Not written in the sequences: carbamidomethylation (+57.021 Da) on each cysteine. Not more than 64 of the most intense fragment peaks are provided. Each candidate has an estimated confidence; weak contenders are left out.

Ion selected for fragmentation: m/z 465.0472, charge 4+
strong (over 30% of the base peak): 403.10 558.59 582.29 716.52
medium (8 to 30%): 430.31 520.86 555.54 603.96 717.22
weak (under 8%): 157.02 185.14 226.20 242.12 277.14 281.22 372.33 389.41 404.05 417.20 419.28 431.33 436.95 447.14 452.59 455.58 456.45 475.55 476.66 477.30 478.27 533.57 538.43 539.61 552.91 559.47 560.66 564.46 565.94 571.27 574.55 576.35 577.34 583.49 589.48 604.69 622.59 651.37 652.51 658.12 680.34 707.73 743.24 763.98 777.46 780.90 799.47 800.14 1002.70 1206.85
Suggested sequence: IAIKPKPPIRPTDLGLK (99%)
Matched intensity: 59%
Bond coverage: 8 of 16
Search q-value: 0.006
What each peak is: b2 (185.14), y2-H2O (242.12), y11+++ (403.10), y4 (430.31), y4 13C (431.33), b13+++ (476.66), y13+++ (478.27), y14+++ (520.86), y10++ (555.54), y16+++ (582.29), y11++ (603.96), b6 (651.37), b6 13C (652.51), y13++ (716.52), b15++ (799.47)

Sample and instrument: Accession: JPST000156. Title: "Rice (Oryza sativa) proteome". Sample origin: Oryza sativa. Recorded for this sample: material: undifferentiated cultured cells; extract: tryptic digest. Proteins were digested with trypsin. Acquisition instrument: LTQ Orbitrap. Fragment m/z values are accurate only to about 0.5.